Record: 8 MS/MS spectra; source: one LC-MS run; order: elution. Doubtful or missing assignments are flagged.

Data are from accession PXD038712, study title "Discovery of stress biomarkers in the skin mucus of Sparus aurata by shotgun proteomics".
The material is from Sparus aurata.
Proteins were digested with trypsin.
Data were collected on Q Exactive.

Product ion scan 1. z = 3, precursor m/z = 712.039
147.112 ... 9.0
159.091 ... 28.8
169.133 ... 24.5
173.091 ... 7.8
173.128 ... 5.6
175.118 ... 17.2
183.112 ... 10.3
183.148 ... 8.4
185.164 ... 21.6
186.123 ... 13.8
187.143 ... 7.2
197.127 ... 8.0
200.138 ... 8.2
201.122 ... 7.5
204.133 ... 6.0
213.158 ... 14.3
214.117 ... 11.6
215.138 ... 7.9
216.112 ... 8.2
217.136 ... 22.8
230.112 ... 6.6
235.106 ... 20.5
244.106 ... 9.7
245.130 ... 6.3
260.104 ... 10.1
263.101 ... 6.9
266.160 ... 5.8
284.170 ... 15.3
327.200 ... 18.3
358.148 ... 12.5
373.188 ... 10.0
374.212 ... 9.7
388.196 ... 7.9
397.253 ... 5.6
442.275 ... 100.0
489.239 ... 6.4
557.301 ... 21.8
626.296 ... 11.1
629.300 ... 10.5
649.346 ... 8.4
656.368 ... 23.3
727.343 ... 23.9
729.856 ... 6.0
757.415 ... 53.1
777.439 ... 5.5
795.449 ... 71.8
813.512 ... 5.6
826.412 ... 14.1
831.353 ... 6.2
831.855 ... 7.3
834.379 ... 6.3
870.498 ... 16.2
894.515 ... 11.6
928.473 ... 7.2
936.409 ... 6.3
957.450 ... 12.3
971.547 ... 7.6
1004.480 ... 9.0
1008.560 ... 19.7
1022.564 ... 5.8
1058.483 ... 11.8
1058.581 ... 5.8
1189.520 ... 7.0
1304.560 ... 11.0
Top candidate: LVNVTNASEM(ox)STLTVDPAVR with an M+1 precursor, probable, 90%
Calculated mass: 2132.0783 Da
Intensity explained: 35%
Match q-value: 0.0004
Neutral mass: 2133.095 Da (M+1 peak)
Marked peaks:
147.112 ... 9.0 "?"
159.091 ... 28.8 "?"
169.133 ... 24.5 "?"
173.091 ... 7.8 "?"
173.128 ... 5.6 "?"
175.118 ... 17.2 "y1"
183.112 ... 10.3 "?"
183.148 ... 8.4 "?"
185.164 ... 21.6 "a2"
186.123 ... 13.8 "?"
187.143 ... 7.2 "?"
197.127 ... 8.0 "?"
200.138 ... 8.2 "?"
201.122 ... 7.5 "?"
204.133 ... 6.0 "?"
213.158 ... 14.3 "b2"
214.117 ... 11.6 "?"
215.138 ... 7.9 "?"
216.112 ... 8.2 "?"
217.136 ... 22.8 "?"
230.112 ... 6.6 "?"
235.106 ... 20.5 "?"
244.106 ... 9.7 "?"
245.130 ... 6.3 "?"
260.104 ... 10.1 "?"
263.101 ... 6.9 "?"
266.160 ... 5.8 "?"
284.170 ... 15.3 "?"
327.200 ... 18.3 "b3"
358.148 ... 12.5 "?"
373.188 ... 10.0 "?"
374.212 ... 9.7 "?"
388.196 ... 7.9 "?"
397.253 ... 5.6 "?"
442.275 ... 100.0 "y4"
489.239 ... 6.4 "?"
557.301 ... 21.8 "y5"
626.296 ... 11.1 "?"
629.300 ... 10.5 "?"
649.346 ... 8.4 "?"
656.368 ... 23.3 "y6"
727.343 ... 23.9 "?"
729.856 ... 6.0 "?"
757.415 ... 53.1 "y7"
777.439 ... 5.5 "?"
795.449 ... 71.8 "?"
813.512 ... 5.6 "?"
826.412 ... 14.1 "?"
831.353 ... 6.2 "?"
831.855 ... 7.3 "?"
834.379 ... 6.3 "?"
870.498 ... 16.2 "y8"
894.515 ... 11.6 "?"
928.473 ... 7.2 "b9"
936.409 ... 6.3 "?"
957.450 ... 12.3 "?"
971.547 ... 7.6 "y9"
1004.480 ... 9.0 "?"
1008.560 ... 19.7 "?"
1022.564 ... 5.8 "?"
1058.483 ... 11.8 "b10-17"
1058.581 ... 5.8 "y10"
1189.520 ... 7.0 "?"
1304.560 ... 11.0 "?"

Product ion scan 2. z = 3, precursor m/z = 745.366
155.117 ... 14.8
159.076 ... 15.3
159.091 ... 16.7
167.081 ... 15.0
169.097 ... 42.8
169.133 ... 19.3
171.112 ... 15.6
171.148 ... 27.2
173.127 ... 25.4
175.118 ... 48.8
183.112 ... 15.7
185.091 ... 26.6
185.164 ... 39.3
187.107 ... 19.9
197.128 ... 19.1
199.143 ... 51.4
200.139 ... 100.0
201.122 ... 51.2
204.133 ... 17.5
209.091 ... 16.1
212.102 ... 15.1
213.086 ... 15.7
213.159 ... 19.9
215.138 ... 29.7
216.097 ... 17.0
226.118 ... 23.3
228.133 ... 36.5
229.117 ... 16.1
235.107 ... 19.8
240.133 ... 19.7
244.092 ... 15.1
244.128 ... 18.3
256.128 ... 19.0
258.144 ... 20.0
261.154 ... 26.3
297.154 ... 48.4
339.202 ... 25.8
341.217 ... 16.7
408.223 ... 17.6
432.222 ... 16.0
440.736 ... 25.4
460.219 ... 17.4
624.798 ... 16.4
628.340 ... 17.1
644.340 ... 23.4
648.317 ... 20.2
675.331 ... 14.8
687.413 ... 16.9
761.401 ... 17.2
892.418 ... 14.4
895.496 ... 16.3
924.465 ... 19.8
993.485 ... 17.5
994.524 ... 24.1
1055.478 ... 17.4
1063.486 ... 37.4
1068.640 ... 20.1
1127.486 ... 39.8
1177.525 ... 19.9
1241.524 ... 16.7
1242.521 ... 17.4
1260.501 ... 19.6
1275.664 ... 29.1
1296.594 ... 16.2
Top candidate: PAQYIAVHINPDQTM(ox)MFGGK, likely, 65%; or PAQYIAVHINPDQTMM(ox)FGGK, unlikely, 35%
Neutral mass: 2233.076 Da
Marked peaks (best match):
155.117 ... 14.8 "?"
159.076 ... 15.3 "?"
159.091 ... 16.7 "?"
167.081 ... 15.0 "?"
169.097 ... 42.8 "b2"
169.133 ... 19.3 "?"
171.112 ... 15.6 "?"
171.148 ... 27.2 "?"
173.127 ... 25.4 "?"
175.118 ... 48.8 "?"
183.112 ... 15.7 "?"
185.091 ... 26.6 "?"
185.164 ... 39.3 "?"
187.107 ... 19.9 "y2-17"
197.128 ... 19.1 "?"
199.143 ... 51.4 "?"
200.139 ... 100.0 "?"
201.122 ... 51.2 "?"
204.133 ... 17.5 "y2"
209.091 ... 16.1 "?"
212.102 ... 15.1 "?"
213.086 ... 15.7 "?"
213.159 ... 19.9 "?"
215.138 ... 29.7 "?"
216.097 ... 17.0 "?"
226.118 ... 23.3 "?"
228.133 ... 36.5 "?"
229.117 ... 16.1 "?"
235.107 ... 19.8 "?"
240.133 ... 19.7 "?"
244.092 ... 15.1 "?"
244.128 ... 18.3 "y3-17"
256.128 ... 19.0 "?"
258.144 ... 20.0 "?"
261.154 ... 26.3 "y3"
297.154 ... 48.4 "b3"
339.202 ... 25.8 "?"
341.217 ... 16.7 "?"
408.223 ... 17.6 "y4"
432.222 ... 16.0 "b8-17^2"
440.736 ... 25.4 "b8^2"
460.219 ... 17.4 "b4"
624.798 ... 16.4 "?"
628.340 ... 17.1 "?"
644.340 ... 23.4 "b6"
648.317 ... 20.2 "?"
675.331 ... 14.8 "?"
687.413 ... 16.9 "?"
761.401 ... 17.2 "?"
892.418 ... 14.4 "?"
895.496 ... 16.3 "?"
924.465 ... 19.8 "?"
993.485 ... 17.5 "?"
994.524 ... 24.1 "?"
1055.478 ... 17.4 "?"
1063.486 ... 37.4 "y10-64"
1068.640 ... 20.1 "?"
1127.486 ... 39.8 "y10"
1177.525 ... 19.9 "y11-64"
1241.524 ... 16.7 "y11"
1242.521 ... 17.4 "y11 M+1"
1260.501 ... 19.6 "?"
1275.664 ... 29.1 "?"
1296.594 ... 16.2 "?"

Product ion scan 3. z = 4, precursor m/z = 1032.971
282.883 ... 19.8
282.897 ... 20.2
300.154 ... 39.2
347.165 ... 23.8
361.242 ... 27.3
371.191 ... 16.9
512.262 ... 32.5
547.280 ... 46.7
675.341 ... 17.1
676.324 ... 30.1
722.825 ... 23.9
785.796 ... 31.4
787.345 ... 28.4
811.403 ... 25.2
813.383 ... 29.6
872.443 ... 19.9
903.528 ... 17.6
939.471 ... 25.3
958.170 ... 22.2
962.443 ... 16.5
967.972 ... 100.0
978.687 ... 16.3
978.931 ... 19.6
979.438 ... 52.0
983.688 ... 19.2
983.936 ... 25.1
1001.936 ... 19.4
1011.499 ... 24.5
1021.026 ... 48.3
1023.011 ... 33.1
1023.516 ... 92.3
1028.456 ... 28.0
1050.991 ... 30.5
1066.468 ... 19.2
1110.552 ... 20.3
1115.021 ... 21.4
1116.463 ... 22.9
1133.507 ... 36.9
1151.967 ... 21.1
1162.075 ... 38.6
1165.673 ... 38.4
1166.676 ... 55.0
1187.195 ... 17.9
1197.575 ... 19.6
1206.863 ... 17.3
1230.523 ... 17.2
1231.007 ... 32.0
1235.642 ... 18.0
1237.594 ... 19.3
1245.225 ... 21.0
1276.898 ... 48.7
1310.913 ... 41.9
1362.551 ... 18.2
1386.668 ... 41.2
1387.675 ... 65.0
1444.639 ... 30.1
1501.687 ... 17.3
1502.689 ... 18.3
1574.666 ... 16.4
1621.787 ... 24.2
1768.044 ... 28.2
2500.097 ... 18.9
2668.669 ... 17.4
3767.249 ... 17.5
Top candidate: TPTPDGYVTPRPDSALSAASDEYYEC(cam)SSSPLHETVGDR with an M+1 precursor, probable, 90%
Calculated mass: 4126.8338 Da
Intensity explained: 29%
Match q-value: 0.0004
Neutral mass: 4127.855 Da (M+1 peak)
Marked peaks:
282.883 ... 19.8 "?"
282.897 ... 20.2 "?"
300.154 ... 39.2 "b3"
347.165 ... 23.8 "y3"
361.242 ... 27.3 "?"
371.191 ... 16.9 "?"
512.262 ... 32.5 "y9^2"
547.280 ... 46.7 "y5"
675.341 ... 17.1 "?"
676.324 ... 30.1 "y6"
722.825 ... 23.9 "y13^2"
785.796 ... 31.4 "?"
787.345 ... 28.4 "y14^2"
811.403 ... 25.2 "?"
813.383 ... 29.6 "y7"
872.443 ... 19.9 "?"
903.528 ... 17.6 "?"
939.471 ... 25.3 "?"
958.170 ... 22.2 "?"
962.443 ... 16.5 "?"
967.972 ... 100.0 "?"
978.687 ... 16.3 "?"
978.931 ... 19.6 "?"
979.438 ... 52.0 "?"
983.688 ... 19.2 "?"
983.936 ... 25.1 "?"
1001.936 ... 19.4 "?"
1011.499 ... 24.5 "?"
1021.026 ... 48.3 "?"
1023.011 ... 33.1 "?"
1023.516 ... 92.3 "y9"
1028.456 ... 28.0 "precursor-17^4"
1050.991 ... 30.5 "?"
1066.468 ... 19.2 "?"
1110.552 ... 20.3 "y10"
1115.021 ... 21.4 "b22^2"
1116.463 ... 22.9 "?"
1133.507 ... 36.9 "?"
1151.967 ... 21.1 "?"
1162.075 ... 38.6 "?"
1165.673 ... 38.4 "?"
1166.676 ... 55.0 "?"
1187.195 ... 17.9 "y32^3"
1197.575 ... 19.6 "y11"
1206.863 ... 17.3 "?"
1230.523 ... 17.2 "?"
1231.007 ... 32.0 "?"
1235.642 ... 18.0 "?"
1237.594 ... 19.3 "?"
1245.225 ... 21.0 "?"
1276.898 ... 48.7 "y35^3"
1310.913 ... 41.9 "?"
1362.551 ... 18.2 "?"
1386.668 ... 41.2 "?"
1387.675 ... 65.0 "?"
1444.639 ... 30.1 "y13"
1501.687 ... 17.3 "?"
1502.689 ... 18.3 "?"
1574.666 ... 16.4 "?"
1621.787 ... 24.2 "?"
1768.044 ... 28.2 "?"
2500.097 ... 18.9 "?"
2668.669 ... 17.4 "?"
3767.249 ... 17.5 "?"

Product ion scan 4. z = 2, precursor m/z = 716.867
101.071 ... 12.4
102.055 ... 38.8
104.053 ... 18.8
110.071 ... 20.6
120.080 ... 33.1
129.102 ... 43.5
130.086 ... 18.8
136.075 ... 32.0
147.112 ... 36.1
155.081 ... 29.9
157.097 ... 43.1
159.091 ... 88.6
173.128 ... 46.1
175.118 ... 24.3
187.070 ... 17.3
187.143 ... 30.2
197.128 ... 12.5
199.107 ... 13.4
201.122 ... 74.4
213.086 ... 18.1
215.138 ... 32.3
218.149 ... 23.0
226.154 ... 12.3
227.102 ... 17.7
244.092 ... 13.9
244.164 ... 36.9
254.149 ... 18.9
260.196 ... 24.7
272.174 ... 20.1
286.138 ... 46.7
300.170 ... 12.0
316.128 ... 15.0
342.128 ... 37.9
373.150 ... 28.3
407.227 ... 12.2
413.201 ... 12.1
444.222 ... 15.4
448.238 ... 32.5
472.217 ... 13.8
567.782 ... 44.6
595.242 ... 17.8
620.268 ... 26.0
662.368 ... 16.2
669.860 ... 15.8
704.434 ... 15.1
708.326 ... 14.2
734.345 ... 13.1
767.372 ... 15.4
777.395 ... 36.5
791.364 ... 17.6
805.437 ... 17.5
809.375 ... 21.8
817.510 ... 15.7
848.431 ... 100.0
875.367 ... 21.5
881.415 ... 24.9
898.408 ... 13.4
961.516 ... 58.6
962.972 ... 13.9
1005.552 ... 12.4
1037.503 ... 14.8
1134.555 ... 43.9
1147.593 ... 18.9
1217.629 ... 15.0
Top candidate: VGEWLADTITEAK, confident, 99%
Calculated mass: 1431.7246 Da
Intensity explained: 43%
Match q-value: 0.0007
Neutral mass: 1431.719 Da
Marked peaks:
101.071 ... 12.4 "?"
102.055 ... 38.8 "imm(E)"
104.053 ... 18.8 "?"
110.071 ... 20.6 "?"
120.080 ... 33.1 "?"
129.102 ... 43.5 "a2"
130.086 ... 18.8 "y1-17"
136.075 ... 32.0 "?"
147.112 ... 36.1 "y1"
155.081 ... 29.9 "?"
157.097 ... 43.1 "b2"
159.091 ... 88.6 "imm(W)"
173.128 ... 46.1 "?"
175.118 ... 24.3 "?"
187.070 ... 17.3 "?"
187.143 ... 30.2 "?"
197.128 ... 12.5 "?"
199.107 ... 13.4 "?"
201.122 ... 74.4 "y2-17"
213.086 ... 18.1 "?"
215.138 ... 32.3 "?"
218.149 ... 23.0 "y2"
226.154 ... 12.3 "?"
227.102 ... 17.7 "?"
244.092 ... 13.9 "?"
244.164 ... 36.9 "?"
254.149 ... 18.9 "?"
260.196 ... 24.7 "?"
272.174 ... 20.1 "?"
286.138 ... 46.7 "b3"
300.170 ... 12.0 "?"
316.128 ... 15.0 "?"
342.128 ... 37.9 "?"
373.150 ... 28.3 "internal GEW"
407.227 ... 12.2 "?"
413.201 ... 12.1 "?"
444.222 ... 15.4 "a4"
448.238 ... 32.5 "y4"
472.217 ... 13.8 "b4"
567.782 ... 44.6 "?"
595.242 ... 17.8 "?"
620.268 ... 26.0 "?"
662.368 ... 16.2 "y6"
669.860 ... 15.8 "?"
704.434 ... 15.1 "?"
708.326 ... 14.2 "?"
734.345 ... 13.1 "?"
767.372 ... 15.4 "?"
777.395 ... 36.5 "y7"
791.364 ... 17.6 "?"
805.437 ... 17.5 "?"
809.375 ... 21.8 "?"
817.510 ... 15.7 "?"
848.431 ... 100.0 "y8"
875.367 ... 21.5 "?"
881.415 ... 24.9 "?"
898.408 ... 13.4 "?"
961.516 ... 58.6 "y9"
962.972 ... 13.9 "?"
1005.552 ... 12.4 "?"
1037.503 ... 14.8 "?"
1134.555 ... 43.9 "?"
1147.593 ... 18.9 "y10"
1217.629 ... 15.0 "?"

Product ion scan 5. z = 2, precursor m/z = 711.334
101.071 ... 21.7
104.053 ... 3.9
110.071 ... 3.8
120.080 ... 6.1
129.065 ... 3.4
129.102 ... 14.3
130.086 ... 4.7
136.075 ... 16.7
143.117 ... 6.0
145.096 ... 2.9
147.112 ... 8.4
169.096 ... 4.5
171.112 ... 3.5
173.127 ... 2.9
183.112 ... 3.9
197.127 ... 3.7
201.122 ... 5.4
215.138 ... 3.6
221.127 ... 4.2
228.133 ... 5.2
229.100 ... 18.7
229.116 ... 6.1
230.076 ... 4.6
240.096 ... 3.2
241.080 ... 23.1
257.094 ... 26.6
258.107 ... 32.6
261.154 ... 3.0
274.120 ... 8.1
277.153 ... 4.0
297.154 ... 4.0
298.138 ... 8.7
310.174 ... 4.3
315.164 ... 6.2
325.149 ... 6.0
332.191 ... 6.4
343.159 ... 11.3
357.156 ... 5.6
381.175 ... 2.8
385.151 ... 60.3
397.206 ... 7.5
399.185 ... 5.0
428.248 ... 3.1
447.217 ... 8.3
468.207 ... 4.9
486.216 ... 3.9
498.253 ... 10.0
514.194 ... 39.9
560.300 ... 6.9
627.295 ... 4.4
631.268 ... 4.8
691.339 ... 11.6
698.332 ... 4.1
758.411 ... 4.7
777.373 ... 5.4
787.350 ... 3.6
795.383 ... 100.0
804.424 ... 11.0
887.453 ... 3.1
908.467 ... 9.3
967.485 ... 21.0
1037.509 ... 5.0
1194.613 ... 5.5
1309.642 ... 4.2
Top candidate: C(pyrocam)LQEIPAETSYK, likely, 75%
Neutral mass: 1420.653 Da
Marked peaks:
101.071 ... 21.7 "imm(Q)"
104.053 ... 3.9 "?"
110.071 ... 3.8 "?"
120.080 ... 6.1 "?"
129.065 ... 3.4 "?"
129.102 ... 14.3 "y1-18"
130.086 ... 4.7 "y1-17"
136.075 ... 16.7 "imm(Y)"
143.117 ... 6.0 "?"
145.096 ... 2.9 "?"
147.112 ... 8.4 "y1"
169.096 ... 4.5 "internal PA"
171.112 ... 3.5 "?"
173.127 ... 2.9 "?"
183.112 ... 3.9 "?"
197.127 ... 3.7 "?"
201.122 ... 5.4 "?"
215.138 ... 3.6 "?"
221.127 ... 4.2 "?"
228.133 ... 5.2 "?"
229.100 ... 18.7 "a2"
229.116 ... 6.1 "?"
230.076 ... 4.6 "?"
240.096 ... 3.2 "internal QE-18"
241.080 ... 23.1 "?"
257.094 ... 26.6 "b2"
258.107 ... 32.6 "internal QE"
261.154 ... 3.0 "?"
274.120 ... 8.1 "?"
277.153 ... 4.0 "?"
297.154 ... 4.0 "?"
298.138 ... 8.7 "internal PAE"
310.174 ... 4.3 "y2"
315.164 ... 6.2 "?"
325.149 ... 6.0 "?"
332.191 ... 6.4 "?"
343.159 ... 11.3 "?"
357.156 ... 5.6 "a3"
381.175 ... 2.8 "?"
385.151 ... 60.3 "b3"
397.206 ... 7.5 "y3"
399.185 ... 5.0 "internal PAET"
428.248 ... 3.1 "?"
447.217 ... 8.3 "?"
468.207 ... 4.9 "?"
486.216 ... 3.9 "internal PAETS"
498.253 ... 10.0 "y4"
514.194 ... 39.9 "b4"
560.300 ... 6.9 "?"
627.295 ... 4.4 "y5"
631.268 ... 4.8 "?"
691.339 ... 11.6 "?"
698.332 ... 4.1 "y6"
758.411 ... 4.7 "?"
777.373 ... 5.4 "y7-18"
787.350 ... 3.6 "?"
795.383 ... 100.0 "y7"
804.424 ... 11.0 "?"
887.453 ... 3.1 "?"
908.467 ... 9.3 "y8"
967.485 ... 21.0 "?"
1037.509 ... 5.0 "y9"
1194.613 ... 5.5 "?"
1309.642 ... 4.2 "?"

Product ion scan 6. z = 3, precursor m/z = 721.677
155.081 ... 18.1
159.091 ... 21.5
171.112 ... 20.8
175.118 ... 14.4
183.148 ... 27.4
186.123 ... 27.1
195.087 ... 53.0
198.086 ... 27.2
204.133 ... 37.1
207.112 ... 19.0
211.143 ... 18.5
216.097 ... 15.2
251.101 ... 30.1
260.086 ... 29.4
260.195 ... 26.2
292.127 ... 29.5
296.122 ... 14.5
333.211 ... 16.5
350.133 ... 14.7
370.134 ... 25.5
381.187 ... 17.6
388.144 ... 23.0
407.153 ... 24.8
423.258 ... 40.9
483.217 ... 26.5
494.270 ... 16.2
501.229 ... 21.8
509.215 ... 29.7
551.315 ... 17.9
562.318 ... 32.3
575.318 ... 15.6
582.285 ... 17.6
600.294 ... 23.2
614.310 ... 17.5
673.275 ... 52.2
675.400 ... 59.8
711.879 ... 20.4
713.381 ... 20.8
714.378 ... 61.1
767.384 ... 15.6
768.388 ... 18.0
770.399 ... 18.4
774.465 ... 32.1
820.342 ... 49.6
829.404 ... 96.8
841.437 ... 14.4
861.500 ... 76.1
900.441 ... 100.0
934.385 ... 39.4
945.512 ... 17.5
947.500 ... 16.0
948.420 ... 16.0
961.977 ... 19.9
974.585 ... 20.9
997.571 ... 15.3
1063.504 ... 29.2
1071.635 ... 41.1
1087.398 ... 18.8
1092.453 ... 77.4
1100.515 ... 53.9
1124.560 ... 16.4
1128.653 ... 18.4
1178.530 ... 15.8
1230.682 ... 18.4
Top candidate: VN(deam)GNTILGASGDYADYQYLK, probable, 85%; or VNGN(deam)TILGASGDYADYQYLK, unlikely, 10%
Calculated mass: 2162.0168 Da
Intensity explained: 36%
Neutral mass: 2162.009 Da
Marked peaks (best match):
155.081 ... 18.1 "?"
159.091 ... 21.5 "?"
171.112 ... 20.8 "?"
175.118 ... 14.4 "?"
183.148 ... 27.4 "?"
186.123 ... 27.1 "?"
195.087 ... 53.0 "?"
198.086 ... 27.2 "internal GAS-18"
204.133 ... 37.1 "?"
207.112 ... 19.0 "?"
211.143 ... 18.5 "?"
216.097 ... 15.2 "internal GAS"
251.101 ... 30.1 "?"
260.086 ... 29.4 "internal SGD"
260.195 ... 26.2 "y2"
292.127 ... 29.5 "?"
296.122 ... 14.5 "?"
333.211 ... 16.5 "?"
350.133 ... 14.7 "internal DYA"
370.134 ... 25.5 "?"
381.187 ... 17.6 "?"
388.144 ... 23.0 "internal N(deam)GNT"
407.153 ... 24.8 "internal DYQ"
423.258 ... 40.9 "y3"
483.217 ... 26.5 "?"
494.270 ... 16.2 "?"
501.229 ... 21.8 "?"
509.215 ... 29.7 "?"
551.315 ... 17.9 "y4"
562.318 ... 32.3 "?"
575.318 ... 15.6 "?"
582.285 ... 17.6 "b6-18"
600.294 ... 23.2 "b6"
614.310 ... 17.5 "?"
673.275 ... 52.2 "?"
675.400 ... 59.8 "?"
711.879 ... 20.4 "?"
713.381 ... 20.8 "b7"
714.378 ... 61.1 "y5"
767.384 ... 15.6 "?"
768.388 ... 18.0 "?"
770.399 ... 18.4 "b8"
774.465 ... 32.1 "?"
820.342 ... 49.6 "?"
829.404 ... 96.8 "y6"
841.437 ... 14.4 "b9"
861.500 ... 76.1 "?"
900.441 ... 100.0 "y7"
934.385 ... 39.4 "?"
945.512 ... 17.5 "?"
947.500 ... 16.0 "?"
948.420 ... 16.0 "?"
961.977 ... 19.9 "?"
974.585 ... 20.9 "?"
997.571 ... 15.3 "?"
1063.504 ... 29.2 "y8"
1071.635 ... 41.1 "?"
1087.398 ... 18.8 "?"
1092.453 ... 77.4 "?"
1100.515 ... 53.9 "b12"
1124.560 ... 16.4 "?"
1128.653 ... 18.4 "?"
1178.530 ... 15.8 "y9"
1230.682 ... 18.4 "?"

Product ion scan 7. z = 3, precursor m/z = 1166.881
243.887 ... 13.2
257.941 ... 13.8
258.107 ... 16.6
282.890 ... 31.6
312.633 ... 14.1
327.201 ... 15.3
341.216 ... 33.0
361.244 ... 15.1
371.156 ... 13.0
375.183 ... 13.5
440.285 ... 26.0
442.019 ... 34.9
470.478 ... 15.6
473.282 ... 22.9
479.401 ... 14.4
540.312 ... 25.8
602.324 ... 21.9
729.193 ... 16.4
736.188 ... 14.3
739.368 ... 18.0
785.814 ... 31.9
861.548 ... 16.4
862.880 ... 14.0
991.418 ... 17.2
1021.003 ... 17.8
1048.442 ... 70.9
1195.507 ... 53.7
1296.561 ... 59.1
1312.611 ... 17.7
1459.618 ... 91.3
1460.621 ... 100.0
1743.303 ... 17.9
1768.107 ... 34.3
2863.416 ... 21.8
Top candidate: IVQVVAGGMHTVC(cam)LSDTGNVYTFGC(cam)NDEGALGR with an M+1 precursor, probable, 85%
Calculated mass: 3496.6174 Da
Intensity explained: 55%
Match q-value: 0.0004
Neutral mass: 3497.621 Da (M+1 peak)
Marked peaks:
243.887 ... 13.2 "?"
257.941 ... 13.8 "?"
258.107 ... 16.6 "internal EGA"
282.890 ... 31.6 "?"
312.633 ... 14.1 "?"
327.201 ... 15.3 "internal VQV"
341.216 ... 33.0 "b3"
361.244 ... 15.1 "?"
371.156 ... 13.0 "?"
375.183 ... 13.5 "?"
440.285 ... 26.0 "b4"
442.019 ... 34.9 "?"
470.478 ... 15.6 "?"
473.282 ... 22.9 "y5"
479.401 ... 14.4 "?"
540.312 ... 25.8 "?"
602.324 ... 21.9 "y6"
729.193 ... 16.4 "?"
736.188 ... 14.3 "?"
739.368 ... 18.0 "?"
785.814 ... 31.9 "?"
861.548 ... 16.4 "?"
862.880 ... 14.0 "?"
991.418 ... 17.2 "y9"
1021.003 ... 17.8 "?"
1048.442 ... 70.9 "y10"
1195.507 ... 53.7 "y11"
1296.561 ... 59.1 "y12"
1312.611 ... 17.7 "?"
1459.618 ... 91.3 "y13"
1460.621 ... 100.0 "y13 M+1"
1743.303 ... 17.9 "?"
1768.107 ... 34.3 "?"
2863.416 ... 21.8 "?"

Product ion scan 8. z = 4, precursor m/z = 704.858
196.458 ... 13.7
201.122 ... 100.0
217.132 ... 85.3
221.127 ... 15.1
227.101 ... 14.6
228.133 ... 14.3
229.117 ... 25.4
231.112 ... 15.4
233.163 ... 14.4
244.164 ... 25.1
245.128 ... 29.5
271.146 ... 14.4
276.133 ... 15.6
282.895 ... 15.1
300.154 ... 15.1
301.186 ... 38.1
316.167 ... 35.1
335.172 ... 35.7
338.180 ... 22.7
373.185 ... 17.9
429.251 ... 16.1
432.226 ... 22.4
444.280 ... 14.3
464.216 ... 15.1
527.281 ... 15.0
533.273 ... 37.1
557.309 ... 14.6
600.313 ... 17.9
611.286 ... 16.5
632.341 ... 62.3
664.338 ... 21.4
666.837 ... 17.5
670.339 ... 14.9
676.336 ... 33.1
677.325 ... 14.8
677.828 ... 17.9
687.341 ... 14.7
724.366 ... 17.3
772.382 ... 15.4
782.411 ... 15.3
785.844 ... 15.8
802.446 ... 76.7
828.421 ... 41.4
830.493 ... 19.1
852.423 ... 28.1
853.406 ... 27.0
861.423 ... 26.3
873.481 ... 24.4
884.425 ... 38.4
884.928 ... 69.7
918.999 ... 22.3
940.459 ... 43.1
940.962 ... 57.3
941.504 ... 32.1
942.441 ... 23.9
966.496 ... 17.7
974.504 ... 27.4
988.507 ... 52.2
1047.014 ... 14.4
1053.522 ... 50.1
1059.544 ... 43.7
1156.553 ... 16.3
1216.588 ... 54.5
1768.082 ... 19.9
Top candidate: PFQNLSLHPASSALHYSIELFEGMK, confident, 99%
Calculated mass: 2815.4003 Da
Intensity explained: 34%
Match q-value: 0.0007
Neutral mass: 2815.403 Da
Marked peaks:
196.458 ... 13.7 "?"
201.122 ... 100.0 "?"
217.132 ... 85.3 "a2"
221.127 ... 15.1 "?"
227.101 ... 14.6 "?"
228.133 ... 14.3 "?"
229.117 ... 25.4 "?"
231.112 ... 15.4 "?"
233.163 ... 14.4 "?"
244.164 ... 25.1 "?"
245.128 ... 29.5 "b2"
271.146 ... 14.4 "?"
276.133 ... 15.6 "?"
282.895 ... 15.1 "?"
300.154 ... 15.1 "?"
301.186 ... 38.1 "?"
316.167 ... 35.1 "?"
335.172 ... 35.7 "y3"
338.180 ... 22.7 "internal SLH"
373.185 ... 17.9 "b3"
429.251 ... 16.1 "?"
432.226 ... 22.4 "?"
444.280 ... 14.3 "?"
464.216 ... 15.1 "y4"
527.281 ... 15.0 "internal PASSAL"
533.273 ... 37.1 "?"
557.309 ... 14.6 "?"
600.313 ... 17.9 "b5"
611.286 ... 16.5 "y5"
632.341 ... 62.3 "?"
664.338 ... 21.4 "?"
666.837 ... 17.5 "b13-18^2"
670.339 ... 14.9 "?"
676.336 ... 33.1 "?"
677.325 ... 14.8 "y11^2"
677.828 ... 17.9 "y11^2 M+1"
687.341 ... 14.7 "b6"
724.366 ... 17.3 "y6"
772.382 ... 15.4 "?"
782.411 ... 15.3 "b7-18"
785.844 ... 15.8 "?"
802.446 ... 76.7 "?"
828.421 ... 41.4 "?"
830.493 ... 19.1 "?"
852.423 ... 28.1 "?"
853.406 ... 27.0 "y7"
861.423 ... 26.3 "?"
873.481 ... 24.4 "?"
884.425 ... 38.4 "?"
884.928 ... 69.7 "?"
918.999 ... 22.3 "?"
940.459 ... 43.1 "y17^2"
940.962 ... 57.3 "y17^2 M+1"
941.504 ... 32.1 "?"
942.441 ... 23.9 "?"
966.496 ... 17.7 "y8"
974.504 ... 27.4 "?"
988.507 ... 52.2 "?"
1047.014 ... 14.4 "b19^2"
1053.522 ... 50.1 "y9"
1059.544 ... 43.7 "?"
1156.553 ... 16.3 "?"
1216.588 ... 54.5 "y10"
1768.082 ... 19.9 "?"